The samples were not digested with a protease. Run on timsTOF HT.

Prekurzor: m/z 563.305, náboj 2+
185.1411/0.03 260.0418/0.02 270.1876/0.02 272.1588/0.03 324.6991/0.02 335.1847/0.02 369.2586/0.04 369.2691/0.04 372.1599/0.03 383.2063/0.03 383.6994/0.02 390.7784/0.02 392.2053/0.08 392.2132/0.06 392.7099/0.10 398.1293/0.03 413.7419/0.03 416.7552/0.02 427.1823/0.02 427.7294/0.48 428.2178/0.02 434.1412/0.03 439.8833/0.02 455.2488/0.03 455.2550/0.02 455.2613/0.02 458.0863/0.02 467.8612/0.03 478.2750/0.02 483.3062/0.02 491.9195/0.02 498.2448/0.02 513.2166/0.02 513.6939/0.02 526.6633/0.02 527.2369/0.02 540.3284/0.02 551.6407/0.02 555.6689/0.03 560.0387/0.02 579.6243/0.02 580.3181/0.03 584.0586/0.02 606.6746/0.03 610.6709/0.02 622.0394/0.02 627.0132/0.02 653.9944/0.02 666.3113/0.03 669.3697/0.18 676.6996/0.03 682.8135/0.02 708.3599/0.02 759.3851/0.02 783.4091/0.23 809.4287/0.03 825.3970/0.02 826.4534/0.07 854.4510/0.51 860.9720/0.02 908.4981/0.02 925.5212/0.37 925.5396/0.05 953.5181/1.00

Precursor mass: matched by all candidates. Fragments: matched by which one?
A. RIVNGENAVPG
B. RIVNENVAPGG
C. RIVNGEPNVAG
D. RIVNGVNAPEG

A, peptide RIVNGENAVPG. Compare the matched b and y ions: 12 for A, 3 for B, 6 for C and 4 for D.

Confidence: very high
Fragment assignments:
b2: 270.1876
y3: 272.1588
b6++: 335.1847
b3: 369.2586
b7-H2O++: 383.2063
b7-NH3++: 383.6994
b7++: 392.2053
b8++: 427.7294
b4: 483.3062
b5: 540.3284
b6: 669.3697
b7: 783.4091
a8: 826.4534
b8: 854.4510
a9: 925.5212
b9: 953.5181